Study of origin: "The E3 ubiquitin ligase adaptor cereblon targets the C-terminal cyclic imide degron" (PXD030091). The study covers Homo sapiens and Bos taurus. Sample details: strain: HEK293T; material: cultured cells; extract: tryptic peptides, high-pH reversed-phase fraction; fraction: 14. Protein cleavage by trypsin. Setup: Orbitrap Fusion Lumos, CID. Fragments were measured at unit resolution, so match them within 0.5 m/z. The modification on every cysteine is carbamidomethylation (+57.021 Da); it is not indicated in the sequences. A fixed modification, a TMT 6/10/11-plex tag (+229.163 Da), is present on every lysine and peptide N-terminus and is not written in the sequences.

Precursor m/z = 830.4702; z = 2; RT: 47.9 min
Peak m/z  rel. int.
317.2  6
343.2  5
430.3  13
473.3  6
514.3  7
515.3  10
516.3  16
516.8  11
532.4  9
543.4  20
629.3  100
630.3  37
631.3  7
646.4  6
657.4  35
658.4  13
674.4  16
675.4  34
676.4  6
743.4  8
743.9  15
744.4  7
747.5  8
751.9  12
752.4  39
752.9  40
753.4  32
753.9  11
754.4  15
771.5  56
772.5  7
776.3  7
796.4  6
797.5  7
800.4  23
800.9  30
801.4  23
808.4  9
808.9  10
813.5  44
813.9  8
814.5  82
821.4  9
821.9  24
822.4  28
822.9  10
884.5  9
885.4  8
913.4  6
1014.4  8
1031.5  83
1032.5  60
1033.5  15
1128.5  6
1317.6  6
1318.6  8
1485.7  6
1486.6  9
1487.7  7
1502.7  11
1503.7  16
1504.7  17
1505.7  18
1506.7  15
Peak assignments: {"532.4": "y2", "646.4": "y3", "747.5": "y4", "884.5": "y5", "1031.5": "y6", "516.3": "y6++", "1317.6": "y9", "343.2": "b1", "629.3": "b4", "776.3": "b5", "913.4": "b6", "1014.4": "b7", "1485.7": "b9", "515.3": "y2-NH3", "821.4": "precursor-H2O++", "630.3": "b4 M+1", "1032.5": "y6 M+1"}
Best hit: LGNDFHTNKR
Reliability: confident, 99%
PTMs: only the fixed ones; Residues whose order the peaks leave open: G2-D4